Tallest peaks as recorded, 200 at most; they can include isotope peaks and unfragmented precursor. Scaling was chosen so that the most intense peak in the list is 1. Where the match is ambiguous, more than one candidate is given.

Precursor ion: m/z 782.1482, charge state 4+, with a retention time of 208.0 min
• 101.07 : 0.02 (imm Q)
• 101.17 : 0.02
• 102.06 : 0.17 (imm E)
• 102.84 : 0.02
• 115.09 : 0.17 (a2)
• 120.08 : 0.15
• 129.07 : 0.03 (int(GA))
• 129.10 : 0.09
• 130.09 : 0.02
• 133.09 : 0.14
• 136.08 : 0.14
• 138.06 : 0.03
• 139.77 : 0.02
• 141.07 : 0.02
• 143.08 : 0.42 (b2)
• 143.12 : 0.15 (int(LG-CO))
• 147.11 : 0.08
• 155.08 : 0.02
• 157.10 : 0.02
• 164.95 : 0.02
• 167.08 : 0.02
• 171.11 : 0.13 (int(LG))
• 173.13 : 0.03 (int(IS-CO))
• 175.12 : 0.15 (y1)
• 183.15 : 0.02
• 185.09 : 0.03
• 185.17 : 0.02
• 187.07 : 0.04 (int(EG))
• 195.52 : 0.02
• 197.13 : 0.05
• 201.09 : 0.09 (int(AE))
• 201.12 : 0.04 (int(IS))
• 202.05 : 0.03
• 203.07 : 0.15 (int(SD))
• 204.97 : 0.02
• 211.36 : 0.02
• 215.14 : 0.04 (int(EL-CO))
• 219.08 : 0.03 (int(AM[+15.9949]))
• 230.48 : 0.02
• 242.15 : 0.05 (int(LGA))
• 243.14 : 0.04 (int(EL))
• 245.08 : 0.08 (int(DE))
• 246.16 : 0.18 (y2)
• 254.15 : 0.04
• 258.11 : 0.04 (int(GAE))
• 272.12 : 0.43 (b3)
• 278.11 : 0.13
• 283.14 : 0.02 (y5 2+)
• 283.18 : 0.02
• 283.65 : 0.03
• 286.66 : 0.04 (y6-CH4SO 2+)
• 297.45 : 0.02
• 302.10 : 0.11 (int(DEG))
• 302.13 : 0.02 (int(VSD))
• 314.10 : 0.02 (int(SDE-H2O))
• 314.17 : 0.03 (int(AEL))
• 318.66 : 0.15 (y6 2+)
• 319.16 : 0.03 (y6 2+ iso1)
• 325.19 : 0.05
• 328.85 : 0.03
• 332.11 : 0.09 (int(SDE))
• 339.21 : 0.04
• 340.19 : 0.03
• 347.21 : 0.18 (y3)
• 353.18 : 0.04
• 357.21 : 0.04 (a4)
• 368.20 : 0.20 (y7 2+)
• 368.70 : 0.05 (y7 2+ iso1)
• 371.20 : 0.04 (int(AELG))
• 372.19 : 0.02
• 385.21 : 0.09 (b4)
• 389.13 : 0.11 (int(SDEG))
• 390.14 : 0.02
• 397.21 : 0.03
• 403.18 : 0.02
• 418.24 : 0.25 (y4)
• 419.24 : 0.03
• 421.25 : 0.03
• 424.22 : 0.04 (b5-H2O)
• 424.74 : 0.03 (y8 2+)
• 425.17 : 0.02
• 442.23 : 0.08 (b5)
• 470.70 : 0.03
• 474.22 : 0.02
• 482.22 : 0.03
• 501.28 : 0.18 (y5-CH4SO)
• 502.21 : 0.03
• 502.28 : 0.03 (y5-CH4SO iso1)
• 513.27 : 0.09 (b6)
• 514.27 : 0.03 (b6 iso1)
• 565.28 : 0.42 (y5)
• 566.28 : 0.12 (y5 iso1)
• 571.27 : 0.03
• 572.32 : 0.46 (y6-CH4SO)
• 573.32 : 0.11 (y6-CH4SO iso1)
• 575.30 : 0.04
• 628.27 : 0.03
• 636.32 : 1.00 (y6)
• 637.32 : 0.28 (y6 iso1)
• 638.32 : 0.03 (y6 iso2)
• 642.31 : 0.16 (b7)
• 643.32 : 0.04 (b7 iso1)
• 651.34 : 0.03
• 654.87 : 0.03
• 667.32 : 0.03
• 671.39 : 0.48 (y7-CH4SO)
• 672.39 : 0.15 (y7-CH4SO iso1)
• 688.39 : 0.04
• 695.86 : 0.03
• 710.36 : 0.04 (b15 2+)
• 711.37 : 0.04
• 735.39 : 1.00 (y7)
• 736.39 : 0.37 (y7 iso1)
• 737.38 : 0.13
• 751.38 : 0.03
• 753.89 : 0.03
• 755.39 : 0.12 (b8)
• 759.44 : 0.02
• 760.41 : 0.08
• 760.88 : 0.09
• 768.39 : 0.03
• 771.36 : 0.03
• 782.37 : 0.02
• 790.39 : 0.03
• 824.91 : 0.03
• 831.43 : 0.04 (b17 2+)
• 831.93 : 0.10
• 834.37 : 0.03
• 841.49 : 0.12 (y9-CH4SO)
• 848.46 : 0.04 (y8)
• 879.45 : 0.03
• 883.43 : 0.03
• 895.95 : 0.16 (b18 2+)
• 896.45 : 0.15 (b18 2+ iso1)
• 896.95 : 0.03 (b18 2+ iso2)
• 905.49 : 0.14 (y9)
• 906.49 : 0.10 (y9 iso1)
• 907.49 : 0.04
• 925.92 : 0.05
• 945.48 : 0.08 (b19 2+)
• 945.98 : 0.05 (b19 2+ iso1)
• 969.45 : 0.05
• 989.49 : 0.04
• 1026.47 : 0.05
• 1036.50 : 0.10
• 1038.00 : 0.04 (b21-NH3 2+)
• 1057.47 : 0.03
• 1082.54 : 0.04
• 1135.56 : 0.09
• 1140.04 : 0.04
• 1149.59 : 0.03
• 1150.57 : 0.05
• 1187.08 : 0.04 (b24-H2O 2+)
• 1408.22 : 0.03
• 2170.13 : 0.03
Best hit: AAELGAELGAQAISHLEEVSDEGIVAM[+15.9949]ATAR
Confidence in the match: 98%
Could also be: none
Protein: Probable imidazolonepropionase (AMDHD1, Q96NU7)
Measured neutral mass: 3124.564 Da
Order taken from the database: G9-H15, L16-E17, S20-E22

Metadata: Species sampled: Homo sapiens. Recorded for this sample: method: Q Exactive, LC-MS/MS. Digestion: trypsin. The spectra were recorded with HCD fragmentation.